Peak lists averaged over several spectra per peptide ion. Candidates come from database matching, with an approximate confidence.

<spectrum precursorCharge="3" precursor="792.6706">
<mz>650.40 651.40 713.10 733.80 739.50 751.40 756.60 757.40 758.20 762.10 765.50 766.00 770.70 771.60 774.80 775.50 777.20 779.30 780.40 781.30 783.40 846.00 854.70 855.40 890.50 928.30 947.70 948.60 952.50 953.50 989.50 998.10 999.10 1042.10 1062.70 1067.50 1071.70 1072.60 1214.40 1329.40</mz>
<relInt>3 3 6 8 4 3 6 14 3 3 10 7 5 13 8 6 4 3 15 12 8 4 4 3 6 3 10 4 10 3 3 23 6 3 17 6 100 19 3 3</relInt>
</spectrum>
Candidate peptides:
  SM[Oxidation]FTNAEIHDFDGDEEEVFK: 99%
Formula: C103H146N24O39S; Monoisotopic mass: 2374.9900 Da; Explained intensity: 57%; Bonds covered: 10 of 19; From protein: Uncharacterized protein C4F10.09c (SPAC4F10.09c, O36021); Protein positions: 508-527; Species: Schizosaccharomyces pombe; Order not shown by the fragments: S1-M2, A6-I8, H9-F11, G13-D14, E16-V18, F19-K20
Peaks accounted for: 651.40: y5, 780.40: y6, 952.50: y8, 1067.50: y9, 733.80: y12^2, 890.50: y15^2, 947.70: y16^2, 998.10: y17^2, 1071.70: y18^2, 713.10: b12^2, 1042.10: b18^2, 1062.70: y18-H2O^2, 779.30: b7-H2O, 953.50: y8 M+1

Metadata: Organism(s): Schizosaccharomyces pombe. The peptide ions were fragmented by CID. Low-resolution MS/MS; allow 0.5 m/z on fragment masses.